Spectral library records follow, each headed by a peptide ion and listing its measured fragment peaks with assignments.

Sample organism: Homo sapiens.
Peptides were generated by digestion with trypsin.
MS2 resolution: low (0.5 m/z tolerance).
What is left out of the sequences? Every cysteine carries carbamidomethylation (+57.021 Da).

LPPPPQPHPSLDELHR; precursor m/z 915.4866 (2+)
290.06,"22" [b3-H2O+]
554.21,"55" [y4+]
555.36,"24" [y4+ 13C]
600.51,"16"
630.47,"11"
654.32,"18"
669.36,"12"
695.53,"14"
713.53,"79" [y12++]
714.37,"13"
762.09,"191" [y13++]
762.91,"67"
771.75,"49"
772.42,"24"
785.23,"11"
801.70,"58"
810.54,"1000" [y14++]
811.37,"225"
859.14,"313" [y15++]
859.93,"77"
874.57,"26"
883.34,"52"
884.49,"20"
897.20,"51"
898.25,"62"
906.22,"20"
946.79,"22"
966.41,"47" [y8+]
967.43,"17" [y8+ 13C]
995.37,"68"
996.40,"15"
1051.96,"47"
1066.48,"20"
1067.49,"13"
1099.19,"14"
1163.65,"15"
1195.52,"12"
1200.57,"49" [y10+]
1201.46,"60"
1205.37,"12"
1259.54,"21" [b12-NH3+]
1276.66,"35" [b12+]
1277.62,"23" [b12+ 13C]
1425.61,"24" [y12+]
1426.66,"26" [y12+ 13C]
1427.61,"21"
1445.47,"11"
1522.64,"97" [y13+]
1523.60,"85" [y13+ 13C]
1524.70,"25"
1619.70,"62" [y14+]
1620.70,"66" [y14+ 13C]
1621.63,"26"
1655.73,"14" [b15+]
1656.65,"19"
Confidence: 99%